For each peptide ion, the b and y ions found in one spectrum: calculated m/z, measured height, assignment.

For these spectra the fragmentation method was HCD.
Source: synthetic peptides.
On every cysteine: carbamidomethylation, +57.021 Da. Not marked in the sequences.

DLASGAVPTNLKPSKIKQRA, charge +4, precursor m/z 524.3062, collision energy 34
229.118 51 b2
246.156 1 y2
251.658 1 y4++
300.155 13 b3
308.200 1 y5++
372.248 1 y6++
374.215 2 y3
387.187 2 b4
415.764 1 y7++
428.270 1 y11+++
444.209 1 b5
461.953 2 y12+++
464.290 6 y8++
494.303 52 y13+++
502.310 4 y4
515.246 1 b6
527.326 8 y14+++
528.338 5 y9++
551.005 1 y15+++
570.012 1 y16+++
584.880 2 y10++
599.023 2 y17+++
615.394 3 y5
617.023 1 b18+++
622.702 1 y18+++
641.901 7 y11++
692.425 9 y12++
740.952 100 y13++
743.489 1 y6
790.486 8 y14++
826.004 1 y15++
830.521 1 y7
854.515 5 y16++
898.031 1 y17++
927.573 19 y8
1055.668 3 y9
1168.752 1 y10
1282.795 1 y11

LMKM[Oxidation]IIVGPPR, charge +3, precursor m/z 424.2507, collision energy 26
175.119 4 y1
185.116 5 y3++
213.627 3 y4++
245.132 4 b2
263.161 5 y5++
272.172 6 y2
317.177 6 b5++
369.224 18 y3
373.227 2 b3
373.719 5 b6++
426.246 72 y4
513.810 6 y9++
520.262 8 b4
525.314 100 y5
579.330 4 y10++
633.346 38 b5
638.398 4 y6
746.430 13 b6
751.482 1 y7
898.518 1 y8

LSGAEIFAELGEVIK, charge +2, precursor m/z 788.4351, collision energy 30
147.113 9 y1
201.123 14 b2
258.145 13 b3
260.197 9 y2
329.182 14 b4
359.265 7 y3
458.225 40 b5
488.308 5 y4
545.329 22 y5
571.309 15 b6
658.413 19 y6
718.377 5 b7
787.456 22 y7
858.493 52 y8
918.457 3 b9
1005.562 100 y9
1031.541 3 b10
1118.646 37 y10
1247.688 25 y11
1318.725 4 y12
1375.747 13 y13
1462.779 6 y14

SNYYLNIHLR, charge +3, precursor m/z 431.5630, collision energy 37
175.119 58 y1
202.082 46 b2
213.135 12 y3++
269.677 6 y4++
288.203 38 y2
326.698 10 y5++
365.146 2 b3
383.240 10 y6++
425.262 77 y3
464.772 2 y7++
538.346 47 y4
652.389 100 y5
765.473 63 y6
928.536 14 y7

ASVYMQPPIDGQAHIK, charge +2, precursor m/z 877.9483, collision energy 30
147.113 7 y1
159.076 1 b2
258.145 11 b3
260.197 1 y2
397.256 1 y3
421.208 13 b4
468.293 1 y4
489.772 1 y9++
538.298 20 y10++
552.249 6 b5
653.373 13 y6
680.307 3 b6
749.380 1 y13++
768.400 6 y7
881.484 1 y8
978.537 11 y9
1075.589 100 y10
1203.648 3 y11
1334.688 5 y12
1497.752 1 y13